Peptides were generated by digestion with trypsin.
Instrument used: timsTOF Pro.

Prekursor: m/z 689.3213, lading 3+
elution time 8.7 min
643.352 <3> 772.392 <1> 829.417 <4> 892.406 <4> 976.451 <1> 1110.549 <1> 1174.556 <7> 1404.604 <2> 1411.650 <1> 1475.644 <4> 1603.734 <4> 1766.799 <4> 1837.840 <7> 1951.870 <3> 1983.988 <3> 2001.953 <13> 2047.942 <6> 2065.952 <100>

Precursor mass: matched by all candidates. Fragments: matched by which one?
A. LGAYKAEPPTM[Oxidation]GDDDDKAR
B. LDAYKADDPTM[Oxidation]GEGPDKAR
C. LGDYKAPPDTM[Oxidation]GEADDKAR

LDAYKADDPTM[Oxidation]GEGPDKAR, listed as B.

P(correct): 0.99
Fragment annotation:
643.352	y6
772.392	y7
829.417	y8
892.406	b8
976.451	y9
1110.549	y11-CH4SO
1174.556	y11
1404.604	y13
1411.650	y14-CH4SO
1475.644	y14
1603.734	y15
1766.799	y16
1837.840	y17
2065.952	precursor